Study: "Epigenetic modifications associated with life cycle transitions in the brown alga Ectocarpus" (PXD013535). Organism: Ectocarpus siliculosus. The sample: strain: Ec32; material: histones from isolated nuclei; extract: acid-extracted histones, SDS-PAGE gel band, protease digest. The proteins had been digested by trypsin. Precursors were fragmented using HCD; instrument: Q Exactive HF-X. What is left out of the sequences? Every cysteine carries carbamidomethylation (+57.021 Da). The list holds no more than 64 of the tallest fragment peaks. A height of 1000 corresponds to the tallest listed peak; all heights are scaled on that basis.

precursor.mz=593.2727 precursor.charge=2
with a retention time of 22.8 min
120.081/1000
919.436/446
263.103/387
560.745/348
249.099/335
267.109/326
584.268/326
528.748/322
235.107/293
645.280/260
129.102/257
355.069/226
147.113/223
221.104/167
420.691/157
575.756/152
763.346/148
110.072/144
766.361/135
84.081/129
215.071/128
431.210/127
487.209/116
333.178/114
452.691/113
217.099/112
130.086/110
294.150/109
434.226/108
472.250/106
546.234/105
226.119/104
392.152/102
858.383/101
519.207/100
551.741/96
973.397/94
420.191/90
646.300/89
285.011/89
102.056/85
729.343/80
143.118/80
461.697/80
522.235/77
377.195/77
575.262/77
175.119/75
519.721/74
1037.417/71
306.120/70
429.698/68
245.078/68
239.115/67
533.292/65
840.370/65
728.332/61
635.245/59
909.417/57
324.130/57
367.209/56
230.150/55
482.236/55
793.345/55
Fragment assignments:
  147.113 y1 +K
  333.178 y3 +GE
  434.226 y4 +T
  533.292 y5 +V
  763.346 y7 +DD
  919.436 y9 +GV
  528.748 y10^2+ +H
  267.109 b2 +EH
  324.130 b3 +G
  129.102 y1-H2O
  130.086 y1-NH3
  249.099 b2-H2O
  306.120 b3-H2O
  635.245 b6-H2O
  102.056 a1
  239.115 a2
  584.268 precursor-H2O^2+
  84.081 Imm-K-NH3
  110.072 Imm-H
What it could be: {"EHGVDDVTGEK": "very strong, 99%"}
PTMs: none
Calculated mass: 1184.5309 Da
Matched intensity: 36%
Cleavages seen: 8 of 10
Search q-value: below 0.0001
Precursor neutral mass: 1184.531 Da